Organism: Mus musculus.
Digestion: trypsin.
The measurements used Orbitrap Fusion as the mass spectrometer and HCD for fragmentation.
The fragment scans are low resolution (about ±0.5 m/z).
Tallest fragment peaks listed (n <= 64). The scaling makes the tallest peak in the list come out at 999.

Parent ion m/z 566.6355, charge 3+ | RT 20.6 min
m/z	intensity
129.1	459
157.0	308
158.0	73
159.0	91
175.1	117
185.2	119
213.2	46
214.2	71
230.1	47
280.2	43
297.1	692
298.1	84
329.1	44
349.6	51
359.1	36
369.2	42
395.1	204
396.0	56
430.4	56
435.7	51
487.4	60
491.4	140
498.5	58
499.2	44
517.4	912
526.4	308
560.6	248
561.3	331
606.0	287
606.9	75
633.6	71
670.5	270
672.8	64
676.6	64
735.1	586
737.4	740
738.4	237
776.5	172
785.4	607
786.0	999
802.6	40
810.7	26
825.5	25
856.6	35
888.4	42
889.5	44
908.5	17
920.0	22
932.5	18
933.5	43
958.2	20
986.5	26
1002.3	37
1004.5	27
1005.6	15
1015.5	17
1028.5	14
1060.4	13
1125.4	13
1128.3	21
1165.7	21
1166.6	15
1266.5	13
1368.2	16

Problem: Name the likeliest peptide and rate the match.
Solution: KTEEGGDRGAPGLALAR
ID confidence: confident, 99%

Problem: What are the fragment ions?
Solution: 175.1 is y1 +R; 430.4 is y4 +ALA; 825.5 is y9; 491.4 is y10(2+) +R; 606.0 is y13(2+) +GGD; 735.1 is y15(2+) +EE; 785.4 is y16(2+) +T; 230.1 is b2 +KT; 157.0 is y1-18; 526.4 is y5-17; 776.5 is y16-18(2+); 213.2 is b2-17; 670.5 is y14(2+) or b14(2+); 560.6 is precursor-18(3+)